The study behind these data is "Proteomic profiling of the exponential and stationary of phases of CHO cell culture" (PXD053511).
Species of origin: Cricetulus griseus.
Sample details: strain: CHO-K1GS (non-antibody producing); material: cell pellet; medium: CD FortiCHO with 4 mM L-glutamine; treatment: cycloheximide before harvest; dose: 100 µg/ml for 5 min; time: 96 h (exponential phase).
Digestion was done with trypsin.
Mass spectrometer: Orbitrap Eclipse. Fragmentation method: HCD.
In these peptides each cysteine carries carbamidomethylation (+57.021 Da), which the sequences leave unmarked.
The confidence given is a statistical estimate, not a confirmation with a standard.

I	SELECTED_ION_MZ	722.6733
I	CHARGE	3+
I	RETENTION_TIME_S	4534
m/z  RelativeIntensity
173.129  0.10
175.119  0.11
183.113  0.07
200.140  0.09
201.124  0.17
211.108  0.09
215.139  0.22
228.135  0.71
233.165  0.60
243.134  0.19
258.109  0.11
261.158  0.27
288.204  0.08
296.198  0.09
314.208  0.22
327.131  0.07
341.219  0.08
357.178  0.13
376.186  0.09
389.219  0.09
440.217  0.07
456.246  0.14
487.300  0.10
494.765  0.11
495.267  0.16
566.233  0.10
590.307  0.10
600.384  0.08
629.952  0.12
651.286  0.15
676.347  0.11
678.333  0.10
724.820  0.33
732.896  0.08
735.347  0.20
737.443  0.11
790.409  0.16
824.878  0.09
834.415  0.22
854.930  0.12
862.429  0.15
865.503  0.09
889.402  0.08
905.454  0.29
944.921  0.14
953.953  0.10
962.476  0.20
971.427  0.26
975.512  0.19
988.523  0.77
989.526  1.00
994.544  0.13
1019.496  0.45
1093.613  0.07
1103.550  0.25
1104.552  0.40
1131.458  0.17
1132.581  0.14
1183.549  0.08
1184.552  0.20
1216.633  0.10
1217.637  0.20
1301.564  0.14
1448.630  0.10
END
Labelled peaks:
y3 +DNK: 376.186
y8: 971.427
y9 +C: 1131.458
y9^2: 566.233
y11 +GI: 1301.564
y11^2: 651.286
y12 +F: 1448.630
y12^2: 724.820
y14^2 +SI: 824.878
y15^2 +E: 889.402
b2 +FI: 261.158
b3 +Q: 389.219
b16-NH3^2: 944.921
a2: 233.165
Candidates, best first:
1) FIQESIFGICPHMTEDNK (90%)
Modifications: only the fixed ones | Cleavages seen: 8 of 17 | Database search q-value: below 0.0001 | Neutral mass: 2164.998 Da | Residues the ladder does not order: F1-I2, S5-I6, G8-I9, P11-E15, D16-K18
Likely also present: LENTEDIEEVEQHIQAIR, 3+, precursor 722.70. Ions: y1 175.119, b2 243.134, y2 288.204, b3 357.178, y4 487.300, y5 600.384, y6 737.443, y7 865.503, y8 994.544, y9 1093.613